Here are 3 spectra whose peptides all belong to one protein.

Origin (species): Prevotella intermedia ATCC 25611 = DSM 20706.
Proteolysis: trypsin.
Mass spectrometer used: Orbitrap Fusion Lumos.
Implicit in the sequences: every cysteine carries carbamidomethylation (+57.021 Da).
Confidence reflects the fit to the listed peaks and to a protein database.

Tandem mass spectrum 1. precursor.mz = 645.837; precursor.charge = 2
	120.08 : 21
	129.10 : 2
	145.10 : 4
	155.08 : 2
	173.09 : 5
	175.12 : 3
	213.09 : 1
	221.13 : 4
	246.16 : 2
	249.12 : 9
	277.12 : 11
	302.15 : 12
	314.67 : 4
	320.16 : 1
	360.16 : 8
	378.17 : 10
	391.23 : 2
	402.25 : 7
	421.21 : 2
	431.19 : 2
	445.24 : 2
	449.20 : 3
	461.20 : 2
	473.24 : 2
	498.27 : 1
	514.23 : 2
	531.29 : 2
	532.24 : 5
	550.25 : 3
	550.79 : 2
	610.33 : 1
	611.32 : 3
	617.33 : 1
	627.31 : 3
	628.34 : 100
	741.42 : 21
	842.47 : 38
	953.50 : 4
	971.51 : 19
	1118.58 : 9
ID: ATFETLPEGVAR (firm)
Peak labels: y1 (175.12), y2 (246.16), y4 (402.25), y5 (531.29), y6 (628.34), y6(2+) (314.67), y7 (741.42), y8 (842.47), y9 (971.51), y10 (1118.58), b2 (173.09), b3 (320.16), b4 (449.20), b5 (550.25), y6-17 (611.32), y9-18 (953.50), y10-18(2+) (550.79), b2-18 (155.08), b3-18 (302.15), b4-18 (431.19), b5-18 (532.24), a2 (145.10), a4 (421.21), int. TF-28 (221.13), int. TF (249.12), int. FE (277.12), int. TFE-18 (360.16), int. TFE (378.17), imm F (120.08)

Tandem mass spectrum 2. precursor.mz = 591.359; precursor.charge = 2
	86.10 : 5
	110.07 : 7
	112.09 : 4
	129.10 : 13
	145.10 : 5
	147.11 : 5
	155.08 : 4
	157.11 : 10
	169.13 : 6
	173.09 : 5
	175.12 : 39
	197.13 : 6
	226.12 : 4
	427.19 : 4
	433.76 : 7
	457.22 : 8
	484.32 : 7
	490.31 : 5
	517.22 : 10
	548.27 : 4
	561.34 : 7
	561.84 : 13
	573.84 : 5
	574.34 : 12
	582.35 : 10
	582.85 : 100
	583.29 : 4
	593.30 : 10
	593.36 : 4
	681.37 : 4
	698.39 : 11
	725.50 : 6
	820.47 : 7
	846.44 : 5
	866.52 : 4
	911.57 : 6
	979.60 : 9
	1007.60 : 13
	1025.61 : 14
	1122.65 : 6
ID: RNGELKPVIR (firm)
Peak labels: y1 (175.12), y4 (484.32), y6 (725.50), y8 (911.57), y9 (1025.61), b4 (457.22), b6 (698.39), b9 (1007.60), y1-18 (157.11), b6-17 (681.37), a9 (979.60), parent-18(2+) (582.35), parent-17(2+) (582.85), int. PV-28 (169.13), int. PV (197.13), imm L/I (86.10), imm R-17 (112.09)

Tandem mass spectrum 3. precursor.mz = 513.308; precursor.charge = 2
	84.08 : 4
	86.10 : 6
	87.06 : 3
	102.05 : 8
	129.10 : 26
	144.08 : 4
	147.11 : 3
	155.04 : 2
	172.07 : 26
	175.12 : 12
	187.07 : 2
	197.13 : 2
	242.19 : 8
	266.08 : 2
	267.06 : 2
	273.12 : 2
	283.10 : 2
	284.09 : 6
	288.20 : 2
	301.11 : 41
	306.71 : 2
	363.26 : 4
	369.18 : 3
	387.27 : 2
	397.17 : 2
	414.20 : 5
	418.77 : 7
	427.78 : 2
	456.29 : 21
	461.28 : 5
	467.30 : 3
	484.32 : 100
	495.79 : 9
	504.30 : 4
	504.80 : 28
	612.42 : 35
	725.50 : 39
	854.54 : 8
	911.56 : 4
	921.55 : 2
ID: NGELKPVIR (firm)
Peak labels: y1 (175.12), y2 (288.20), y3 (387.27), y4 (484.32), y5 (612.42), y5(2+) (306.71), y6 (725.50), y6(2+) (363.26), y7 (854.54), y7(2+) (427.78), y8 (911.56), y8(2+) (456.29), b2 (172.07), b3 (301.11), b4 (414.20), y4-17 (467.30), y7-18(2+) (418.77), b2-17 (155.04), b3-18 (283.10), b3-17 (284.09), b4-17 (397.17), a1 (87.06), a2 (144.08), a3 (273.12), parent-18(2+) (504.30), parent-17(2+) (504.80), int. GE (187.07), int. PV (197.13), int. LK (242.19), imm K-17 (84.08), imm L/I (86.10), imm E (102.05)

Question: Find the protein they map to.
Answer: Pyrophosphate--fructose 6-phosphate 1-phosphotransferase (pfp, A0A2M8TLD3).

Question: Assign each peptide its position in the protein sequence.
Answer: ATFETLPEGVAR (356-367), RNGELKPVIR (483-492), NGELKPVIR (484-492).

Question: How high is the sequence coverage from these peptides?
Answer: Coverage = 22/552 residues = 4%.